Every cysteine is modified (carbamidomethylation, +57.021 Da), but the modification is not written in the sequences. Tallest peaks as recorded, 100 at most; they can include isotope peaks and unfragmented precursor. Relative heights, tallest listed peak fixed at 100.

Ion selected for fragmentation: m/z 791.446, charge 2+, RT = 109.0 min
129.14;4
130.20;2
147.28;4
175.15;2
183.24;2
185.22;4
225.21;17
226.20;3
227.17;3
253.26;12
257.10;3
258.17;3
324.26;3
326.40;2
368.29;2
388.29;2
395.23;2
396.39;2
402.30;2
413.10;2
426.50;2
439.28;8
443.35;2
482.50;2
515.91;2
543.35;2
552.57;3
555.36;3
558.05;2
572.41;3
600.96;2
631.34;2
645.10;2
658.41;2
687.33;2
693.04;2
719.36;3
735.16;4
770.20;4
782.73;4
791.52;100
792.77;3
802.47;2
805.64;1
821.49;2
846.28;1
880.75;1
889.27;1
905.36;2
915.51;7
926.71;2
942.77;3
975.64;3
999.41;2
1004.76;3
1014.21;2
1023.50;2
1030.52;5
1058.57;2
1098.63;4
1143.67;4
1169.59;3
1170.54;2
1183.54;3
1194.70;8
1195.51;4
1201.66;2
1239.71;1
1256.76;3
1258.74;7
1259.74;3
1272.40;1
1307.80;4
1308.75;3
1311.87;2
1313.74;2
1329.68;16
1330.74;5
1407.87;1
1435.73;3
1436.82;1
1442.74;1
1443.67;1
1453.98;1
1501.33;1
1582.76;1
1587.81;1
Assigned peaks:
y_1	147.28
y_3	388.29
y_6	802.47
y_7	915.51
y_8	1030.52
y_8^2	515.91
y_9	1143.67
y_9^2	572.41
y_10	1258.74
y_11	1329.68
y_12	1442.74
b_2	253.26
b_3	324.26
b_4	439.28
b_10	1194.70
b_11	1307.80
b_12	1435.73
y_1-H2O	129.14
y_2-H2O	257.10
a_2	225.21
a_12	1407.87
precursor-H2O^2	782.73
b_10+i	1195.51
y_10+i	1259.74
b_11+i	1308.75
y_11+i	1330.74
b_12+i	1436.82
y_12+i	1443.67
Ranking: {"(+26.02)-ILADIDIREEIQK": 0.85}
PTMs: an acetaldehyde adduct on the N-terminus
Share of listed intensity explained: 38%
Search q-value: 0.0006
Protein: Apolipoprotein Bb, tandem duplicate 1 isoform X1 (apobb.1, A0A8M2B7H0)
Position in protein: 2359-2371
Stretches of unproven order: R8-E10

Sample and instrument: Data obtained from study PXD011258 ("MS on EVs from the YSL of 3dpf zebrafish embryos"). This one is from Danio rerio. Conditions of this sample: material: extracellular vesicles. The peptides result from digestion with trypsin. Measured on LTQ Orbitrap (HCD). Fragment masses are of low resolution, good to about 0.5 m/z.